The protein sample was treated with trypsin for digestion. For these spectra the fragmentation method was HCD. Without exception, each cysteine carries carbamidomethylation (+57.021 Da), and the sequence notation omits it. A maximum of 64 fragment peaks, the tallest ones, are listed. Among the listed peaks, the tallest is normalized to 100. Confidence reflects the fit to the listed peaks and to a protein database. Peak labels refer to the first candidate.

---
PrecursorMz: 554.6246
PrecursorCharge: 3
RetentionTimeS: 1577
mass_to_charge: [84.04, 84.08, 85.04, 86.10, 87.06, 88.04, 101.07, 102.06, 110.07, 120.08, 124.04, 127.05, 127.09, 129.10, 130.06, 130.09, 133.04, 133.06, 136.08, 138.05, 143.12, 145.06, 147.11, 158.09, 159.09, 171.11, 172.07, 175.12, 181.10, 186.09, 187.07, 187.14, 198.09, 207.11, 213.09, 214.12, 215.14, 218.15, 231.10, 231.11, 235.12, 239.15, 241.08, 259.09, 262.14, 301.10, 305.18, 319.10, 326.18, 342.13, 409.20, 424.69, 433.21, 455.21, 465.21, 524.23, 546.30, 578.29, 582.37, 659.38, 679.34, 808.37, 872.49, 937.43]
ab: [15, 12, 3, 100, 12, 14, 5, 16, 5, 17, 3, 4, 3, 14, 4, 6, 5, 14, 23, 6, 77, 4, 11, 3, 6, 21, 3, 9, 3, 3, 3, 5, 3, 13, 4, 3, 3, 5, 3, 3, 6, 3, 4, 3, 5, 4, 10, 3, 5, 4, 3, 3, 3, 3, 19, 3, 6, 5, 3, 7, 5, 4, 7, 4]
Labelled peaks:
| m/z | ion |
|---|---|
| 147.11 | y1 +K |
| 262.14 | y2 +D |
| 524.23 | y4 +FD |
| 808.37 | y7 +NAV |
| 433.21 | y8++ +G |
| 582.37 | b5 |
| 129.10 | y1-H2O |
| 130.09 | y1-NH3 |
| 424.69 | y8-NH3++ |
| 239.15 | b2-NH3 |
| 120.08 | b2-NH3++ |
| 84.04 | imm Q-NH3 |
| 84.08 | imm K-NH3 |
| 86.10 | imm L/I |
| 87.06 | imm N |
| 88.04 | imm D |
| 101.07 | imm Q |
Hits: {"VRIVNSQGNAVFDDK": "90%"}
PTMs: none | Elemental formula: C71H116N22O24 | Monoisotopic mass: 1660.8533 Da | Error: -0.8 ppm | Intensity explained: 39% | Precursor neutral mass: 1660.852 Da